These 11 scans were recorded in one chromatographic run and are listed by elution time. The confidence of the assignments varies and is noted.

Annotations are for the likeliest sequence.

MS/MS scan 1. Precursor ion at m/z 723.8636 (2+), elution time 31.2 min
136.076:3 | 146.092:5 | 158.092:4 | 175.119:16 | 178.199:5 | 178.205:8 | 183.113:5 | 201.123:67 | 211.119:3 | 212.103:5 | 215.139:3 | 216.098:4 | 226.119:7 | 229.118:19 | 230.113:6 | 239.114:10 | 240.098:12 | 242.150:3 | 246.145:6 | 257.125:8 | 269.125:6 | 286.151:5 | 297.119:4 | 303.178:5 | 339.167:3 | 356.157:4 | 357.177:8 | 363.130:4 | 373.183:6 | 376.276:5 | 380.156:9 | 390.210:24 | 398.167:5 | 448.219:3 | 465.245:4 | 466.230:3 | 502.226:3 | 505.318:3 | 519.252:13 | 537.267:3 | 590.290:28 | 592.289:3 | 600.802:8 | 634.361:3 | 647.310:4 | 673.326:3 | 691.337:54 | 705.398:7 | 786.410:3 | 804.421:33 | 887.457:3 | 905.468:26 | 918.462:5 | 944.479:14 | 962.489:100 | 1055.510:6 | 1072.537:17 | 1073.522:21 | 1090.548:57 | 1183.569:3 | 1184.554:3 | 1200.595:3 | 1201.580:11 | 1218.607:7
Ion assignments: 158.092 y1-17, 175.119 y1, 201.123 a2, 215.139 internal TL, 216.098 internal SQ, 229.118 b2, 242.150 internal LQ, 257.125 internal QQ, 286.151 y2-17, 303.178 y2, 339.167 b3-18, 357.177 b3, 373.183 y3-17, 390.210 y3, 502.226 y4-17, 519.252 y4, 537.267 y10-17^2+, 590.290 y5, 600.802 y11-18^2+, 673.326 y6-18, 691.337 y6, 786.410 y7-18, 804.421 y7, 887.457 y8-18, 905.468 y8, 944.479 y9-18, 962.489 y9, 1072.537 y10-18, 1073.522 y10-17, 1090.548 y10, 1200.595 y11-18, 1201.580 y11-17, 1218.607 y11
What it could be:
1) DLQQGTLTAESQR (confidence 99%)

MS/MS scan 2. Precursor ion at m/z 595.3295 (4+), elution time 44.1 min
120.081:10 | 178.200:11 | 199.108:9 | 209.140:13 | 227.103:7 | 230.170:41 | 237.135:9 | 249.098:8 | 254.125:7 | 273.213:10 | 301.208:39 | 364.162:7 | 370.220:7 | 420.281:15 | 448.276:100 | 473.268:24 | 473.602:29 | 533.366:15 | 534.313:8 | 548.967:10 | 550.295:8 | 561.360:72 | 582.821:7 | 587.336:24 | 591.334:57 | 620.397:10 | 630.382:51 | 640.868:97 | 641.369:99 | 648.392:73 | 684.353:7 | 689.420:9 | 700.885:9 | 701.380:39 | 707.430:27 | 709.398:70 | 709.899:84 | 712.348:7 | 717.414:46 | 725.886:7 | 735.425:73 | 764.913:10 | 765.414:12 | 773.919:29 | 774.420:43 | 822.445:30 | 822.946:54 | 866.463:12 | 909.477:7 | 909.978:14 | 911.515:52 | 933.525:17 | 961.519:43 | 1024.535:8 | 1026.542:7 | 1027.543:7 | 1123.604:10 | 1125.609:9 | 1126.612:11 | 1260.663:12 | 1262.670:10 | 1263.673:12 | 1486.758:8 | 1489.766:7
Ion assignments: 120.081 F immonium, 199.108 internal PE-28, 209.140 internal HV-28, 227.103 internal PE, 230.170 whole tag, 237.135 internal HV, 273.213 a1, 301.208 b1, 364.162 internal PEH, 370.220 internal VNR, 420.281 a2, 448.276 b2, 473.268 y11^3+, 473.602 y11^3+ M+1, 533.366 a3, 534.313 y8^2+, 561.360 b3, 582.821 y9-17^2+, 587.336 y4, 591.334 y9^2+, 620.397 a4, 630.382 b4-18, 640.868 y10^2+, 641.369 y10^2+ M+1, 648.392 b4, 684.353 y5-17, 700.885 y11-17^2+, 701.380 y5, 707.430 a5, 709.398 y11^2+, 709.899 y11^2+ M+1, 717.414 b5-18, 725.886 b11-17^2+, 735.425 b5, 764.913 y12-18^2+, 765.414 y12-18^2+ M+1, 773.919 y12^2+, 774.420 b12-17^2+, 822.445 y13^2+, 822.946 y13^2+ M+1, 909.477 y15^2+, 909.978 y15^2+ M+1, 911.515 y7, 933.525 a7, 961.519 b7
What it could be:
1) (+229.16)-AFLSSPEHVNRPINGN(-17.03)GK(+229.16) (confidence 60%)
2) (+229.16)-AFLSSPEHVNRPIN(-17.03)GNGK(+229.16) (confidence 10%)
3) something unlisted (confidence 30%)
The doubt is over which residue is modified.

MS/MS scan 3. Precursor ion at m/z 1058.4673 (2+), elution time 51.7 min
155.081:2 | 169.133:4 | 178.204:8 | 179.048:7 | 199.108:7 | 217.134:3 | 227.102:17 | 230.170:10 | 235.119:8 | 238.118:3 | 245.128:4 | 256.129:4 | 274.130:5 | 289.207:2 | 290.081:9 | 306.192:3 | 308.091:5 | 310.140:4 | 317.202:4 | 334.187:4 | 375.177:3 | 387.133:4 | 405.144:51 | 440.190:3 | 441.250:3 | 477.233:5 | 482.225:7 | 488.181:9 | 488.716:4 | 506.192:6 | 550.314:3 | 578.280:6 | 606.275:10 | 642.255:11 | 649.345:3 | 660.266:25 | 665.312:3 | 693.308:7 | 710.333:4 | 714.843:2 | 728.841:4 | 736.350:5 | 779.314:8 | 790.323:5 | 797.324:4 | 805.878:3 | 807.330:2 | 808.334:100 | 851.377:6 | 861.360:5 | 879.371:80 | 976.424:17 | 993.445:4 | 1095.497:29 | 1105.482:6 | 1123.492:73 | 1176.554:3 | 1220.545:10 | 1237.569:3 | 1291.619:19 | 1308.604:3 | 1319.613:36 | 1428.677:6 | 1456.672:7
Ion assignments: 155.081 internal PG, 179.048 y1, 199.108 internal TP, 217.134 internal PF-28, 227.102 internal PE, 230.170 whole tag, 235.119 internal HP, 238.118 internal PGT-18, 245.128 internal PF, 256.129 internal PGT, 289.207 a1, 290.081 y2-18, 308.091 y2, 317.202 b1, 334.187 internal PVH, 387.133 y3-18, 405.144 y3, 441.250 internal PFPV, 477.233 b2, 482.225 internal PGTPE, 488.181 y4-18, 506.192 y4, 578.280 a3, 606.275 b3, 642.255 y6-18, 660.266 y6, 665.312 a4, 693.308 b4, 728.841 b11^2+, 779.314 y7-18, 790.323 b5-18, 797.324 y7, 805.878 b13^2+, 808.334 b5, 851.377 a6, 861.360 b6-18, 879.371 b6, 976.424 b7, 993.445 y9, 1095.497 a8, 1105.482 b8-18, 1123.492 b8, 1220.545 b9, 1237.569 y11, 1291.619 a10, 1308.604 y12, 1319.613 b10, 1428.677 a11, 1456.672 b11
What it could be:
1) (+229.16)-SC(+57.02)ESDAPFPVHPGTPEC(+57.02) (confidence 99%)

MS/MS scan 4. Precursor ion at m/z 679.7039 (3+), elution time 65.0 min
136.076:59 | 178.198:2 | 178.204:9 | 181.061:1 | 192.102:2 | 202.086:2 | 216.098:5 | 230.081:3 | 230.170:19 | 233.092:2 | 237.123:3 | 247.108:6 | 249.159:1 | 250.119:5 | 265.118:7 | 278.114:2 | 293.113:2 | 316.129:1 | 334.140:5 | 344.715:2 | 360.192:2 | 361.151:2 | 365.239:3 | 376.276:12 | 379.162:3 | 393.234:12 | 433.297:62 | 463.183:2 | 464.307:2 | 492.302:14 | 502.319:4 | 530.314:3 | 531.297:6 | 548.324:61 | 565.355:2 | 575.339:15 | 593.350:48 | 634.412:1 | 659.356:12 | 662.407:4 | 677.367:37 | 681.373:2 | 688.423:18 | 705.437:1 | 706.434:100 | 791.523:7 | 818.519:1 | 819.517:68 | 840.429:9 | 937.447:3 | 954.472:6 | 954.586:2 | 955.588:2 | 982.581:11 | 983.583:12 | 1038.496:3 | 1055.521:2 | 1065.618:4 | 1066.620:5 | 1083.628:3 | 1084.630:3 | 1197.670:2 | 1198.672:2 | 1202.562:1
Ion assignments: 136.076 Y immonium, 216.098 internal TN, 230.170 whole tag, 237.123 internal YT-28, 247.108 internal YT-18, 250.119 internal NY-28, 265.118 internal YT, 278.114 internal NY, 293.113 internal YE, 361.151 internal YTN-18, 365.239 a1, 376.276 y1, 379.162 internal YTN, 393.234 b1, 433.297 y2, 464.307 a2, 492.302 b2, 530.314 y3-18, 531.297 y3-17, 548.324 y3, 565.355 a3, 575.339 b3-18, 593.350 b3, 659.356 y4-18, 677.367 y4, 688.423 b4-18, 706.434 b4, 791.523 a5, 819.517 b5, 840.429 y5, 937.447 y6-17, 954.472 y6, 954.586 a6, 955.588 a6 M+1, 982.581 b6, 983.583 b6 M+1, 1038.496 y7-17, 1055.521 y7, 1065.618 b7-18, 1066.620 b7-18 M+1, 1083.628 b7, 1084.630 b7 M+1, 1197.670 b8, 1198.672 b8 M+1
What it could be:
1) (+229.16)-YVTLIYTNYEN(+0.98)GK(+229.16) (confidence 99%)

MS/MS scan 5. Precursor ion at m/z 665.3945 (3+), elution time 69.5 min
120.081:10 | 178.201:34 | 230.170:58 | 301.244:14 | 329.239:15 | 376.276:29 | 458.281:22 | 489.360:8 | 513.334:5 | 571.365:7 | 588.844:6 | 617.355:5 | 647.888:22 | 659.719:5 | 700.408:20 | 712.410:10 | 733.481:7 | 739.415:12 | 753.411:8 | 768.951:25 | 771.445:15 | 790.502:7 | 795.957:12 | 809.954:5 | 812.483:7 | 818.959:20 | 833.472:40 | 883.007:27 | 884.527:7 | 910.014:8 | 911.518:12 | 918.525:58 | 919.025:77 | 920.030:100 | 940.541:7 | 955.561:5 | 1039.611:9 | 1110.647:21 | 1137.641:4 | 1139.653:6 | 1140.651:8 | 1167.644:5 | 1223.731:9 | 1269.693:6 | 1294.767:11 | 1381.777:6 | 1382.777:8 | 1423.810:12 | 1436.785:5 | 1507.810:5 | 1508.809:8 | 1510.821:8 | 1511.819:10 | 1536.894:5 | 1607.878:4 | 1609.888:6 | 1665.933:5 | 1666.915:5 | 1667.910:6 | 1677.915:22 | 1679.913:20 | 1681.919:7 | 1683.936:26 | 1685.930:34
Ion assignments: no assignments
What it could be: unknown

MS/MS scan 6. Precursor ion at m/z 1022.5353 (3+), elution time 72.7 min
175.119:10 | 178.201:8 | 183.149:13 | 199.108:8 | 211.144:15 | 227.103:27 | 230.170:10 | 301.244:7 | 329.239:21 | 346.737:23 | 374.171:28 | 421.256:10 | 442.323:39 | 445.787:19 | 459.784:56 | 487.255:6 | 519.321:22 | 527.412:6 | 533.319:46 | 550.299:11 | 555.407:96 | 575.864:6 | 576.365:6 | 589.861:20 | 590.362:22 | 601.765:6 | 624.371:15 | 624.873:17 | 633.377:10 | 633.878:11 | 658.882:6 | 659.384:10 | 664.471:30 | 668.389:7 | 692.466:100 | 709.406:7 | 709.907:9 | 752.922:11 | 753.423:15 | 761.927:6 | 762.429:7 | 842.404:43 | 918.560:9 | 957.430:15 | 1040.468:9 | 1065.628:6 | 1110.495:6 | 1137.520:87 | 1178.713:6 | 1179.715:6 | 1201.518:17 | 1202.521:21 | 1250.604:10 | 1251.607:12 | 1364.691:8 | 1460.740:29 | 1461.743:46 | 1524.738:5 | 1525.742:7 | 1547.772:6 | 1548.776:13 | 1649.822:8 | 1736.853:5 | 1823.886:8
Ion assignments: 175.119 y1, 183.149 internal PL-28, 199.108 internal PE-28, 211.144 internal PL, 227.103 internal PE, 230.170 whole tag, 301.244 a1, 329.239 b1, 346.737 b4^2+, 374.171 internal PEF, 421.256 y3, 442.323 b2, 459.784 b6^2+, 487.255 internal PEFL, 527.412 a3, 533.319 b7^2+, 550.299 y4, 555.407 b3, 589.861 b8^2+, 590.362 b8^2+ M+1, 624.371 b9-18^2+, 624.873 b9-18^2+ M+1, 633.377 b9^2+, 633.878 b9^2+ M+1, 664.471 a4, 692.466 b4, 761.927 b12-18^2+, 762.429 b12-18^2+ M+1, 842.404 y6, 918.560 b6, 957.430 y7, 1040.468 y8-64, 1065.628 b7, 1137.520 y9-64, 1178.713 b8, 1179.715 b8 M+1, 1201.518 y9, 1202.521 y9 M+1, 1250.604 y10-64, 1251.607 y10-64 M+1, 1460.740 y12-64, 1461.743 y12-64 M+1, 1524.738 y12, 1525.742 y12 M+1, 1547.772 y13-64, 1548.776 y13-64 M+1
What it could be:
1) (+229.16)-VILHPEFLSSTSPLLPM(+15.99)DYEEFVR picked at isotope +1 (confidence 98%)

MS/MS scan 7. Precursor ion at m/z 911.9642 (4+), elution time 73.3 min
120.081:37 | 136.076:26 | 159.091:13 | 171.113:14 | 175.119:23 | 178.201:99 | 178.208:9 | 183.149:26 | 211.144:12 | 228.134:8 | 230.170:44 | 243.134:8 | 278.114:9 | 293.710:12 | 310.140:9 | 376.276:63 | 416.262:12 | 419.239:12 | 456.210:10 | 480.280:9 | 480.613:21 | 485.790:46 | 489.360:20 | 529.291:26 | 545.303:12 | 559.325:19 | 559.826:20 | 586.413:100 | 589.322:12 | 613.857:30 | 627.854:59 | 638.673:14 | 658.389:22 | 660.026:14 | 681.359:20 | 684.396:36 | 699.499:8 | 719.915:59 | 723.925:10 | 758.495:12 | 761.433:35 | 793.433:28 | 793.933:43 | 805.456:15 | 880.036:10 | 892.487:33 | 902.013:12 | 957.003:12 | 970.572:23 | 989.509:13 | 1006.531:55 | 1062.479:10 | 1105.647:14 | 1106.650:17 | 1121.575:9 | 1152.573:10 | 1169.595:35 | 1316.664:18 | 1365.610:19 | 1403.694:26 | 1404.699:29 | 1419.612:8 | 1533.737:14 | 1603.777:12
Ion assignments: 120.081 F immonium, 136.076 Y immonium, 175.119 y1, 230.170 whole tag, 243.134 internal LE, 278.114 internal YN, 416.262 y3, 456.210 internal PTEQ, 480.280 b9^3+, 480.613 b9^3+ M+1, 485.790 b5^2+, 529.291 b10^3+, 545.303 y4, 559.325 b6^2+, 559.826 b6^2+ M+1, 627.854 b7^2+, 658.389 y5, 684.396 b8^2+, 719.915 b9^2+, 758.495 b3, 793.433 b10^2+, 793.933 b10^2+ M+1, 805.456 y6, 892.487 y7, 957.003 b13^2+, 970.572 b5, 989.509 y8-17, 1006.531 y8, 1152.573 y9-17, 1169.595 y9, 1316.664 y10, 1403.694 y11, 1404.699 y11 M+1, 1603.777 y13
What it could be:
1) (+229.16)-GNK(+229.16)PDFHLAM(+15.99)PTEQAESFYNSFLEQLR picked at isotope +1 (confidence 98%)

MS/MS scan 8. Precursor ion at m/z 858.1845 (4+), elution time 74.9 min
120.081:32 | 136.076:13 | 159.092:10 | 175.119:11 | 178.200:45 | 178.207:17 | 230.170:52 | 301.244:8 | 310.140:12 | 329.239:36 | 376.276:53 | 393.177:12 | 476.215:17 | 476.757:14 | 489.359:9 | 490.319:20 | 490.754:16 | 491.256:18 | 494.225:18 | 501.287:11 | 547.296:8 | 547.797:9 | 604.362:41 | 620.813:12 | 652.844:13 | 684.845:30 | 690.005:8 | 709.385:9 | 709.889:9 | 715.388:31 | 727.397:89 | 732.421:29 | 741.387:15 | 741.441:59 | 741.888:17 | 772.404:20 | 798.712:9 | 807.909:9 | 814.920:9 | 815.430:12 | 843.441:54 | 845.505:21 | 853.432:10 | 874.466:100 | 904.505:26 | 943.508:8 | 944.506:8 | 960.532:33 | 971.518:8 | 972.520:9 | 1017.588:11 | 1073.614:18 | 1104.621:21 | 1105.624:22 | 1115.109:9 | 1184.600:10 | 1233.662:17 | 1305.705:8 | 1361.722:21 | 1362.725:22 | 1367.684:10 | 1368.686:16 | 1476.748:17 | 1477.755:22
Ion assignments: 120.081 F immonium, 136.076 Y immonium, 159.092 W immonium, 175.119 y1, 230.170 whole tag, 490.754 b8^2+, 491.256 b8^2+ M+1, 501.287 b3, 547.296 b9^2+, 547.797 b9^2+ M+1, 620.813 b10^2+, 684.845 b11^2+, 715.388 b5, 741.387 b12^2+, 741.441 y6, 741.888 b12^2+ M+1, 772.404 b6, 814.920 b13^2+, 843.441 b7, 853.432 parent-17^4+, 904.505 y7, 1017.588 y8, 1104.621 y9, 1105.624 y9 M+1, 1233.662 y10, 1361.722 y12, 1362.725 y12 M+1, 1368.686 b11, 1476.748 y13, 1477.755 y13 M+1
What it could be:
1) (+229.16)-AEAVDGAHLM(+15.99)QIFWHDGAESLYPAVWLR picked at isotope +2 (confidence 99%)

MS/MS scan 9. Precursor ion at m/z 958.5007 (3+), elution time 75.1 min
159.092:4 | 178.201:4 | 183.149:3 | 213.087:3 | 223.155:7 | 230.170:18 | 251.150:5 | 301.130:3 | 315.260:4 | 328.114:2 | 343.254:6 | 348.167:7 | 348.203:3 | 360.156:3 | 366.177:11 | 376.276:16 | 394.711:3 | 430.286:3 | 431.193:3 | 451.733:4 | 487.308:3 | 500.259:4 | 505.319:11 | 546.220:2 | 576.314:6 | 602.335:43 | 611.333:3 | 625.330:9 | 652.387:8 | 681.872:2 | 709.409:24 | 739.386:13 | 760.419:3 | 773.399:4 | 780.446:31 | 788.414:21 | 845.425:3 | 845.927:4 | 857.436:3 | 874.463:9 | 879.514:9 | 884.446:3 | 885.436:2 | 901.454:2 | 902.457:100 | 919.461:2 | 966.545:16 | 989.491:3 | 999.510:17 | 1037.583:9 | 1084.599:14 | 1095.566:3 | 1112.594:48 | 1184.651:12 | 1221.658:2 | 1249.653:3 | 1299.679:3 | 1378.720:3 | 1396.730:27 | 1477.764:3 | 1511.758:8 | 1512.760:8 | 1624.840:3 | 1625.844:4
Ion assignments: 159.092 W immonium, 213.087 internal DP, 223.155 internal LH-28, 230.170 whole tag, 251.150 internal LH, 301.130 internal WN, 315.260 a1, 328.114 internal DPD, 343.254 b1, 348.203 internal PLH, 360.156 internal PDF, 366.177 internal HID, 376.276 y1, 430.286 b2, 431.193 internal PDFA, 487.308 b3, 505.319 y2, 576.314 internal PLHID, 602.335 b4, 625.330 b9^2+, 652.387 y3, 681.872 b10^2+, 709.409 y4, 739.386 b11^2+, 760.419 a5, 780.446 y5, 788.414 b5, 845.425 b13^2+, 845.927 b13^2+ M+1, 874.463 a6, 879.514 y6, 884.446 b6-18, 885.436 b6-17, 902.457 b6, 966.545 y7, 989.491 b16-17^2+, 999.510 b7, 1037.583 y8, 1084.599 a8, 1095.566 b8-17, 1112.594 b8, 1184.651 y9, 1221.658 a9, 1249.653 b9, 1299.679 y10, 1378.720 y11-18, 1396.730 y11, 1477.764 b11, 1511.758 y12, 1512.760 y12 M+1, 1624.840 y13, 1625.844 y13 M+1
What it could be:
1) (+229.16)-LSGDWNPLHIDPDFASVAGFEK(+229.16) (confidence 99%)

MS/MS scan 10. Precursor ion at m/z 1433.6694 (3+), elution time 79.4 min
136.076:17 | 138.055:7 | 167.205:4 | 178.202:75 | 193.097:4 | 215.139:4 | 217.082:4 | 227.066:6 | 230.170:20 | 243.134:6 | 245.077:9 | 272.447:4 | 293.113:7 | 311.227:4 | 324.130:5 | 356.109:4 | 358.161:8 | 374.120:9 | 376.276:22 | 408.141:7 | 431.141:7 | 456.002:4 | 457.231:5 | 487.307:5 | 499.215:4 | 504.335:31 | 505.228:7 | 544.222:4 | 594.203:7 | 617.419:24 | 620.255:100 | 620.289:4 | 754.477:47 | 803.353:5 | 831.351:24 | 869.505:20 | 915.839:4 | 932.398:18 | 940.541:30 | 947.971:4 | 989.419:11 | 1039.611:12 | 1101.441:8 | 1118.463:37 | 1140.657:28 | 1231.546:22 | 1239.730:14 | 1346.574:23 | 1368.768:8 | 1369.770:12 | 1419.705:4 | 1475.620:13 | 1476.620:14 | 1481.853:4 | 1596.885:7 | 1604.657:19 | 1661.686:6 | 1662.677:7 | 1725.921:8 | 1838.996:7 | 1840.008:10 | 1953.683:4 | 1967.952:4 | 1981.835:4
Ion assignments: 136.076 Y immonium, 215.139 internal EI-28, 217.082 internal DE-28, 227.066 internal DE-18, 230.170 whole tag, 243.134 internal EI, 245.077 internal DE, 293.113 internal YE, 324.130 internal ADH, 356.109 internal DEE-18, 358.161 internal EID, 374.120 internal DEE, 376.276 y1, 408.141 internal YED, 431.141 internal DEEG, 457.231 internal VLED, 487.307 y2-17, 499.215 internal PNTGE, 504.335 y2, 505.228 b2, 617.419 y3, 620.255 b3, 754.477 y4, 803.353 a5, 831.351 b5, 869.505 y5, 932.398 b6, 940.541 y6, 989.419 b7, 1039.611 y7, 1101.441 b8-17, 1118.463 b8, 1140.657 y8, 1231.546 b9, 1239.730 y9, 1346.574 b10, 1368.768 y10, 1369.770 y10 M+1, 1475.620 b11, 1476.620 b11 M+1, 1481.853 y11, 1596.885 y12, 1604.657 b12, 1661.686 b13, 1662.677 b13 M+1, 1725.921 y13, 1838.996 y14, 1840.008 y14 M+1
What it could be:
1) (+229.16)-DC(+57.02)DPNTGEIDEEGYEDEYVLEDLEVTVADHIQK(+229.16) picked at isotope +1 (confidence 99%)

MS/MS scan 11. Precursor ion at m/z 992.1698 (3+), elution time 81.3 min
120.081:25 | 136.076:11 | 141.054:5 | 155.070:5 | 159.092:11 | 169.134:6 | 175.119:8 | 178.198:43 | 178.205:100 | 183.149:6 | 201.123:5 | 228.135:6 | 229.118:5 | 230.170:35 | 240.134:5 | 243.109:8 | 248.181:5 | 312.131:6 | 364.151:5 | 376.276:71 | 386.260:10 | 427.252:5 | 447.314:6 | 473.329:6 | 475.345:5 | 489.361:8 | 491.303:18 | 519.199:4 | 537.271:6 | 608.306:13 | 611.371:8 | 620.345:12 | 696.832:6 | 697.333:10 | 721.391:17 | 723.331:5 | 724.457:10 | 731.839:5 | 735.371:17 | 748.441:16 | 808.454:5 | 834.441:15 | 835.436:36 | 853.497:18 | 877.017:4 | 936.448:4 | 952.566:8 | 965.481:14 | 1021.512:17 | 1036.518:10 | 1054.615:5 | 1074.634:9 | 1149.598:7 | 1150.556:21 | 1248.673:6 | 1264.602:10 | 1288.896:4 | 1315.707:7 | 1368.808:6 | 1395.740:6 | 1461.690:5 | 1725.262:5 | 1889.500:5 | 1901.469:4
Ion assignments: 120.081 F immonium, 159.092 W immonium, 228.135 internal LN, 230.170 whole tag, 243.109 internal NQ, 376.276 y1, 491.303 y2, 537.271 b2, 608.306 b3, 620.345 y3, 721.391 b4, 735.371 y4, 834.441 y5, 835.436 b5, 965.481 y6, 1021.512 b6, 1036.518 y7, 1149.598 y8, 1150.556 b7, 1248.673 y9, 1264.602 b8, 1395.740 y10, 1461.690 b10-18
What it could be:
1) (+229.16)-FC(+57.02)ALNWENQSVFVLAMVDEDK(+229.16) picked at isotope +1 (confidence 99%)

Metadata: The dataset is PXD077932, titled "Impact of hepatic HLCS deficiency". The sample analysed here came from Mus musculus. Enzymatic digestion was performed using trypsin. Mass spectrometer: Orbitrap Fusion Lumos. Fragmentation method: HCD.